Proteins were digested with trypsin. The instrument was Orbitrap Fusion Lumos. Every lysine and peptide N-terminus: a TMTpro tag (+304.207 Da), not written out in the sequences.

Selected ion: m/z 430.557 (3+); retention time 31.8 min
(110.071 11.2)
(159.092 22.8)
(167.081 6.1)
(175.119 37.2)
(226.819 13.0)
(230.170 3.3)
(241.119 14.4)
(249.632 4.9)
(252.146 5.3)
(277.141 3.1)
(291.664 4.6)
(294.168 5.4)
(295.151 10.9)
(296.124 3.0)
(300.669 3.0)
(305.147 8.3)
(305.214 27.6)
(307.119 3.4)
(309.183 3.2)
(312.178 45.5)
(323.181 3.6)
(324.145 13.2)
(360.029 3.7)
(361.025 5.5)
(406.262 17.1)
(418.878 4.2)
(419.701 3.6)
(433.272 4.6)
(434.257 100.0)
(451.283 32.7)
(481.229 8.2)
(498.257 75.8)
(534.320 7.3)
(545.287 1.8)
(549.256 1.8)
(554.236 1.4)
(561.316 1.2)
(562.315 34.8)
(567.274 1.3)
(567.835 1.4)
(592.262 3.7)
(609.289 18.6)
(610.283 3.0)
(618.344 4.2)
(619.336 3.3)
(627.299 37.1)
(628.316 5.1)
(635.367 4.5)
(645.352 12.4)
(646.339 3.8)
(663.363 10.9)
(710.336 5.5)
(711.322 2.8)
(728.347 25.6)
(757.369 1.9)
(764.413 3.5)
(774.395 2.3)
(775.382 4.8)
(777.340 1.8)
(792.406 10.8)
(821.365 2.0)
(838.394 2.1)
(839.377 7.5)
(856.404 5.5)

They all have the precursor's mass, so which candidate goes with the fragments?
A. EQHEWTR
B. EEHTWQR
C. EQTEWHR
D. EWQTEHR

C, sequence EQTEWHR. b and y ions matched in the spectrum: 5 for A, 3 for B, 11 for C and 4 for D.

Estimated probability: 99%
Matched peaks:
110.071 → imm(H)
159.092 → imm(W)
175.119 → y1
241.119 → y3-NH3^2
249.632 → y3^2
294.168 → y2-H2O
295.151 → y2-NH3
305.147 → y4-H2O^2
305.214 → cleaved tag
312.178 → y2
324.145 → int. WH
406.262 → a1
419.701 → y6-H2O^2
434.257 → b1
481.229 → y3-NH3
498.257 → y3
534.320 → a2
545.287 → b2-NH3
554.236 → int. TEWH
562.315 → b2
609.289 → y4-H2O
627.299 → y4
635.367 → a3
645.352 → b3-H2O
646.339 → b3-NH3
663.363 → b3
710.336 → y5-H2O
711.322 → y5-NH3
728.347 → y5
764.413 → a4
774.395 → b4-H2O
775.382 → b4-NH3
792.406 → b4
838.394 → y6-H2O
839.377 → y6-NH3
856.404 → y6